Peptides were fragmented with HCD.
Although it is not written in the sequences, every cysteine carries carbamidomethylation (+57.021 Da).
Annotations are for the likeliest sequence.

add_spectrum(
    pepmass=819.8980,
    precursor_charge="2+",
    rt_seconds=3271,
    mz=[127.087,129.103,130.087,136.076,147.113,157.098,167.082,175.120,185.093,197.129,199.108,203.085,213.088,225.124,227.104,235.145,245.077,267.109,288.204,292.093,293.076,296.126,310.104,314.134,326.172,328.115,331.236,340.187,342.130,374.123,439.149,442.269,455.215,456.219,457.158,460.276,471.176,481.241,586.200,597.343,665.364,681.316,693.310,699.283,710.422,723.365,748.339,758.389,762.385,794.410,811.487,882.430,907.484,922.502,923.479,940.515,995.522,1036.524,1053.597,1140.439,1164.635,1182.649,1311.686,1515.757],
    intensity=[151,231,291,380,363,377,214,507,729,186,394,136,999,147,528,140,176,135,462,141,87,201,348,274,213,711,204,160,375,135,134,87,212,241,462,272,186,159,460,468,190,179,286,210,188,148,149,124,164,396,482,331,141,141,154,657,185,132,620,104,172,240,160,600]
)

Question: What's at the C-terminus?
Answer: K, lysine.

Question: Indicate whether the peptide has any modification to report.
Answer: Yes, deamidation on Q5.

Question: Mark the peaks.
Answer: 147.113 is y1, 331.236 is y3, 460.276 is y4, 597.343 is y5, 710.422 is y6, 940.515 is y8, 1053.597 is y9, 1182.649 is y10, 1311.686 is y11, 762.385 is y13 2+, 213.088 is b2, 328.115 is b3, 457.158 is b4, 586.200 is b5, 699.283 is b6, 129.103 is y1-H2O, 130.087 is y1-NH3, 442.269 is y4-H2O, 922.502 is y8-H2O, 923.479 is y8-NH3, 1164.635 is y10-H2O, 310.104 is b3-H2O, 439.149 is b4-H2O, 185.093 is a2, 245.077 is DE internal, 267.109 is HE internal, 342.130 is PDE internal, 374.123 is DEQ[+0.9840] internal, 471.176 is PDEQ[+0.9840] internal, 481.241 is ETLH internal

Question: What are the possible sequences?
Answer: DPDEQ[+0.9840]LETLHEALK
Confidence in the match: very high

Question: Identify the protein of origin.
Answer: N-chimaerin (CHN1, P15882), residues 371 to 384.

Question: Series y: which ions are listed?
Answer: y1, y3, y4, y5, y6, y8, y9, y10, y11 and y13.

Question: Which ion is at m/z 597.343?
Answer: m/z 597.343 corresponds to y5, i.e. the last 5 residues (HEALK), charge 1+.

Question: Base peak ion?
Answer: The signal at m/z 213.088 corresponds to b2, namely the first 2 residues (DP), charge 1+.